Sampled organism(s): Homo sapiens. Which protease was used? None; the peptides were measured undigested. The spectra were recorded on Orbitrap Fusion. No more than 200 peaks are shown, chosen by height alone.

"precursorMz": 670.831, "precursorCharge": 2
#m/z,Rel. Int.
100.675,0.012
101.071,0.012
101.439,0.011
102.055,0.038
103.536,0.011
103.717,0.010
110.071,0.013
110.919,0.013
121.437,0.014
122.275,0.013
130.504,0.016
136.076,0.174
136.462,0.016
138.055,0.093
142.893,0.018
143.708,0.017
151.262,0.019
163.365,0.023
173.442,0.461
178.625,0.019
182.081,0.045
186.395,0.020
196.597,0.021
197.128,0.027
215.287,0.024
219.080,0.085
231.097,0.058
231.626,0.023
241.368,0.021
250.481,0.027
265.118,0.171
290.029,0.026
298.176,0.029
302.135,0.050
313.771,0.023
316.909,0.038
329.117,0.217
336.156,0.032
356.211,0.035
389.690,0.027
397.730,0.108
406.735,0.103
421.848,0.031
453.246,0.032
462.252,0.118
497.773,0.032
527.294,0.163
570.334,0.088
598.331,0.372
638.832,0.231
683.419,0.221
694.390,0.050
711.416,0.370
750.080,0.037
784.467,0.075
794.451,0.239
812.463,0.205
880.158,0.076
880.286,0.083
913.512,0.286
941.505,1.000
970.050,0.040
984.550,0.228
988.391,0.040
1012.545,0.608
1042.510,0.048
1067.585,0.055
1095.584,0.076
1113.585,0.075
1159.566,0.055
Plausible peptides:
1. RELQALTEAM(ox)Y (confidence 0.99)
Modifications: oxidation on M10 | Formula: C57H93N15O20S | Bonds covered: 7 of 10 | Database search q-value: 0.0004 | From protein: Prostacyclin synthase (PTGIS, Q16647) | Position in protein: 131-141 | Observed mass: 1339.647 Da
Ion assignments:
- 941.51: b8
- 1012.55: b9
- 598.33: b5
- 711.42: b6
- 913.51: a8
- 794.45: b7-H2O
- 638.83: parent-CH4SO(2+)
- 984.55: a9
- 683.42: a6
- 329.12: y2
- 812.46: b7
- 136.08: immonium Y
- 265.12: y2-CH4SO
- 527.29: b4
- 462.25: b8-H2O(2+)
- 397.73: b7-H2O(2+)
- 406.74: b7(2+)
- 570.33: a5
- 219.08: int. AM(ox)
- 1095.58: b10-CH4SO
- 784.47: a7
- 231.10: int. TE
- 694.39: b6-NH3
- 302.14: int. TEA
- 182.08: y1
- 102.06: immonium E
- 356.21: b6(2+)
- 336.16: y3-CH4SO
- 497.77: b9-H2O(2+)
- 101.07: immonium Q